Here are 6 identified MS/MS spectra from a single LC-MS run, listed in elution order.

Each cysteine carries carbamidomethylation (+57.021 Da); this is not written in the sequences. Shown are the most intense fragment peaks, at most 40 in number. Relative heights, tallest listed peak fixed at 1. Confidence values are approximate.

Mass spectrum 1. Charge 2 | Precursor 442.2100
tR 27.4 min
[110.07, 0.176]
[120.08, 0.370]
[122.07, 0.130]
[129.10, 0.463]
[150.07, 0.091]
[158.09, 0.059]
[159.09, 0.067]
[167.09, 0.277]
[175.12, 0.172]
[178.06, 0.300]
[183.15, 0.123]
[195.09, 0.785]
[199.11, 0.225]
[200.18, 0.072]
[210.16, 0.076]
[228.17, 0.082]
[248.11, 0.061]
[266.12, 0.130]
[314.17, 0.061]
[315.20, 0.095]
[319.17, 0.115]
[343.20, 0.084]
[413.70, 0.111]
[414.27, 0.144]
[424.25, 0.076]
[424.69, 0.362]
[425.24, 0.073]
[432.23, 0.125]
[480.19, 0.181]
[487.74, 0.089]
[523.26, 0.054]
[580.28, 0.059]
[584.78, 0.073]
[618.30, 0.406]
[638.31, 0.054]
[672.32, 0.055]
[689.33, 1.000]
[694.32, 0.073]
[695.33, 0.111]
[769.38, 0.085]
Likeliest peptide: GHAGEWAR
Confidence: very strong, 99%
Competing matches: nothing close
Ions assigned:
imm H	110.07
y1-NH3+	158.09
imm W	159.09
a2+	167.09
y1+	175.12
b2+	195.09
b3-H2O+	248.11
b3+	266.12
y7++	413.70
y3+	432.23
y5+	618.30
y6+	689.33

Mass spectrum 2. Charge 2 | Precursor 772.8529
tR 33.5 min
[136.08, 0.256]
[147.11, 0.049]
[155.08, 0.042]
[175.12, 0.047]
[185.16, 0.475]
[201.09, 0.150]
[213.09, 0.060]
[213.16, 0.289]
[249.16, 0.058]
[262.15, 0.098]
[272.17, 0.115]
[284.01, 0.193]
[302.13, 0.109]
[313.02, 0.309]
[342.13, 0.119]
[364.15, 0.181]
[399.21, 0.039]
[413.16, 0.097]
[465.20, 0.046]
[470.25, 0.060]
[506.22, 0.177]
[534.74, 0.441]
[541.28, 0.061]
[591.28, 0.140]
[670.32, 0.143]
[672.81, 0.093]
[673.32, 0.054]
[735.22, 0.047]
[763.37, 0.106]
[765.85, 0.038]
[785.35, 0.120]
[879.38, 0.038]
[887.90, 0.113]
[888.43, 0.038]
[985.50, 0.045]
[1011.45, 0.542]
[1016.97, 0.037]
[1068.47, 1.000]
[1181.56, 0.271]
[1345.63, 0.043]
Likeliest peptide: EAYLGPEDEAAHSR
Confidence: very strong, 99%
Competing matches: nothing close
Ions assigned:
imm Y	136.08
int GP	155.08
y1+	175.12
b2+	201.09
y2+	262.15
int PED	342.13
b3+	364.15
y3+	399.21
y4+	470.25
y9++	506.22
y10++	534.74
y5+	541.28
y11++	591.28
y6+	670.32
y12++	672.81
y7+	785.35
y9+	1011.45
y10+	1068.47
y11+	1181.56

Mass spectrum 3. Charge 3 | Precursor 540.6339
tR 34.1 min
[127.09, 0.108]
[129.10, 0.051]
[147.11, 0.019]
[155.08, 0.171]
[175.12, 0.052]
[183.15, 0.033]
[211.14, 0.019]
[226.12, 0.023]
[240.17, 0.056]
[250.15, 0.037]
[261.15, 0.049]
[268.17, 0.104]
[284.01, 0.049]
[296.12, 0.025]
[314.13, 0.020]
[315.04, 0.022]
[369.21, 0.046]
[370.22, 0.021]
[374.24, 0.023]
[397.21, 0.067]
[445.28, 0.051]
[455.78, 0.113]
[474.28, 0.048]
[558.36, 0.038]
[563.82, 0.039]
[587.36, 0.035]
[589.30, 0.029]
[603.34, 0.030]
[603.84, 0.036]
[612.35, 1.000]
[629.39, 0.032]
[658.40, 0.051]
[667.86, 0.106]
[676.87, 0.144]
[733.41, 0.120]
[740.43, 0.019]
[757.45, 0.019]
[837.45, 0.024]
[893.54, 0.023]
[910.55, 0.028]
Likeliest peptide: GPLEPSEPAVVAAARVG
Confidence: strong, 90%
Competing matches: nothing close
Ions assigned:
a2+	127.09
b2+	155.08
int PL-CO	183.15
int PL	211.14
a3+	240.17
b3-H2O+	250.15
b3+	268.17
int EPS-H2O	296.12
int EPS	314.13
int AAAR	370.22
b4+	397.21
y10++	455.78
y12++	563.82
y13-H2O++	603.34
y13-NH3++	603.84
y13++	612.35
y14-H2O++	667.86
y14++	676.87
y15++	733.41
y10-NH3+	893.54
y10+	910.55

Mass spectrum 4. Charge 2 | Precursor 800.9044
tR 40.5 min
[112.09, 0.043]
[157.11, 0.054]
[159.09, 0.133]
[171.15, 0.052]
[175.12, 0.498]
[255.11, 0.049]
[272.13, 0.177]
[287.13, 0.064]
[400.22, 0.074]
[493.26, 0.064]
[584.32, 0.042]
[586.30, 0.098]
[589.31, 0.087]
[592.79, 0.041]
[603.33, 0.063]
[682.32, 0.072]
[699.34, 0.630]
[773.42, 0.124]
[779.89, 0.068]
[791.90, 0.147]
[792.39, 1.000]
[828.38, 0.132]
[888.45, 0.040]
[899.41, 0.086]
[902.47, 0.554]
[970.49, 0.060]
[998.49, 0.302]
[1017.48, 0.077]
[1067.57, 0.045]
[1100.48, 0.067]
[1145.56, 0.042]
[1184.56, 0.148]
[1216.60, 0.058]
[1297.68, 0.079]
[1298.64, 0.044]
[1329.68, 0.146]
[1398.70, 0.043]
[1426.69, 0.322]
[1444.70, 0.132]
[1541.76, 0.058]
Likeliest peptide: RDLAQDEAVWLER
Confidence: very strong, 99%
Competing matches: nothing close
Ions assigned:
imm R-NH3	112.09
y1-H2O+	157.11
imm W	159.09
y1+	175.12
b2-NH3+	255.11
b2+	272.13
y2-NH3+	287.13
y3-NH3+	400.22
b5+	584.32
y4-NH3+	586.30
b10++	592.79
y4+	603.33
b6-NH3+	682.32
b6+	699.34
y6+	773.42
prec-H2O++	791.90
prec-NH3++	792.39
b7+	828.38
b8+	899.41
y7+	902.47
a9+	970.49
b9+	998.49
y9+	1145.56
b10+	1184.56
y10+	1216.60
y11+	1329.68
a12+	1398.70
b12+	1426.69
y12+	1444.70

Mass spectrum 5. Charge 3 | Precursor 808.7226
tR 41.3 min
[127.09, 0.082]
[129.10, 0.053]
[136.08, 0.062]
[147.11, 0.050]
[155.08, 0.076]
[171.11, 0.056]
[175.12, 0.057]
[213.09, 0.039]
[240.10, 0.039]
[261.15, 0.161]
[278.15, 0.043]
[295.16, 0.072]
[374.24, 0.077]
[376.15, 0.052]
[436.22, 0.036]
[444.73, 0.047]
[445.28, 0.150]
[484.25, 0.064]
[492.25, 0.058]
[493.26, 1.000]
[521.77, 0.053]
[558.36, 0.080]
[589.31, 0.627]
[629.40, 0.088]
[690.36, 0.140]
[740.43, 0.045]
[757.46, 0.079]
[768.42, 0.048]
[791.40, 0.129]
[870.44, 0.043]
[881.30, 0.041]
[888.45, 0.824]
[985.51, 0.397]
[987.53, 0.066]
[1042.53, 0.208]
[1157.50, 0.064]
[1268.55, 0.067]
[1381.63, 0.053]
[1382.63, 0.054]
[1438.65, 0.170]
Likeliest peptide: (carb)-AQAPCPRERCLGPPTTPGPYR
Confidence: strong, 90%
Competing matches: nothing close
Ions assigned:
int GP-CO	127.09
imm Y	136.08
int GP	155.08
int LG	171.11
y1+	175.12
y5++	295.16
y8-NH3++	436.22
y8++	444.73
y9-H2O++	484.25
y4+	492.25
y9++	493.26
y10++	521.77
y5+	589.31
y6+	690.36
y7+	791.40
y8-H2O+	870.44
y8+	888.45
y9+	985.51
y10+	1042.53
b11+	1382.63

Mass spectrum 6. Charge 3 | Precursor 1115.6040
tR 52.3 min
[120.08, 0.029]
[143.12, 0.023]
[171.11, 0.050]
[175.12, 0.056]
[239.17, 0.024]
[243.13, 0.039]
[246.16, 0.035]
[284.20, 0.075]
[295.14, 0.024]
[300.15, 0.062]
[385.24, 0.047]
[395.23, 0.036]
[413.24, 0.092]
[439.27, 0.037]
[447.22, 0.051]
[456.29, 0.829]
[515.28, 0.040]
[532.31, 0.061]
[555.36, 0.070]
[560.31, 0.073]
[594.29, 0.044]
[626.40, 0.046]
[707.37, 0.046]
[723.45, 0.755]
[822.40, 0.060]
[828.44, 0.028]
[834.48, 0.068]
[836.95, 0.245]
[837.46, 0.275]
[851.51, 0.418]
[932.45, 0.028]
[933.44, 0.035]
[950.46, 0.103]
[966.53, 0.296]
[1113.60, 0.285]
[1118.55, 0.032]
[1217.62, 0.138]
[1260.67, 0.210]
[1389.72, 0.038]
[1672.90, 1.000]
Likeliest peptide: (ac)-RSIYFSSPKGHLTRLGLEFFDQPAVPLAR
Confidence: strong, 90%
Competing matches: nothing close
Ions assigned:
imm F	120.08
int LG-CO	143.12
int LG	171.11
y1+	175.12
int LE	243.13
y2+	246.16
int LGL	284.20
int FF	295.14
int GLE	300.15
int LGLE	413.24
y4-NH3+	439.27
int GLEF	447.22
y4+	456.29
y5+	555.36
y6+	626.40
y7+	723.45
y8-NH3+	834.48
b14++	836.95
b14++ isotope	837.46
y8+	851.51
y9+	966.53
y10+	1113.60
y11+	1260.67
y12+	1389.72
prec++	1672.90

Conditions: Sample species: Homo sapiens. Fragmentation: HCD.